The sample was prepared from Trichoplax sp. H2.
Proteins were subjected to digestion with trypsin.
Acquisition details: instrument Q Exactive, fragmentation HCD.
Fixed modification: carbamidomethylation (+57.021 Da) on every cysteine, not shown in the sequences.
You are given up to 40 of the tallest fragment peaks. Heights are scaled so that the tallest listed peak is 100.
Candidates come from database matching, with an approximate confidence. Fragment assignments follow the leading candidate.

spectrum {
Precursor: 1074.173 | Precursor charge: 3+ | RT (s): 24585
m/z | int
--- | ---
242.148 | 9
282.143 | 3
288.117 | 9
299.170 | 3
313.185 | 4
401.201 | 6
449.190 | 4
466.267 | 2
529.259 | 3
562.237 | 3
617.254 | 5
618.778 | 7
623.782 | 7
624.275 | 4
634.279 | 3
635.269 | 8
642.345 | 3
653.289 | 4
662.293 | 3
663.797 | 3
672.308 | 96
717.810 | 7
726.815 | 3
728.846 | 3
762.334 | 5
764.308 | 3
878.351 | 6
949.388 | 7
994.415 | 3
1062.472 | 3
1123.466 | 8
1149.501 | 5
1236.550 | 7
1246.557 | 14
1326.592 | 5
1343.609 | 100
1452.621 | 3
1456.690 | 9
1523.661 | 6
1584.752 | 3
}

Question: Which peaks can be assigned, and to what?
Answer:
242.148,LQ internal
282.143,b3-NH3
288.117,SEA internal
299.170,b3
313.185,ALQ internal
401.201,ISEA internal
449.190,y3
466.267,PPSLA internal
617.254,b6-NH3
623.782,y10(2+)
634.279,b6
635.269,y4
663.797,y11-NH3(2+)
672.308,y11(2+)
728.846,y12(2+)
764.308,y5
878.351,y6
949.388,y7
994.415,b9
1062.472,y8
1123.466,b10
1149.501,y9
1236.550,b11
1246.557,y10
1326.592,y11-NH3
1343.609,y11
1452.621,b13
1456.690,y12
1523.661,b14
1584.752,y13

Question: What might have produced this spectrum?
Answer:
1. LANN[Deamidated]GYTMQEISEALQLPPSLANEWCNR - highly likely, 95%

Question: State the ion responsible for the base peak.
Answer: That's y11 at m/z 1343.609, in other words the last 11 residues (PPSLANEWCNR), charge 1+.

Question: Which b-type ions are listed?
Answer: b3, b6, b9, b10, b11, b13 and b14.

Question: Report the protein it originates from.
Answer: Metallo-beta-lactamase domain-containing protein (TRIADDRAFT_37642, B3RTI2, Trichoplax adhaerens), residues 383 to 410.

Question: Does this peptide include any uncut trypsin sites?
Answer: It has none.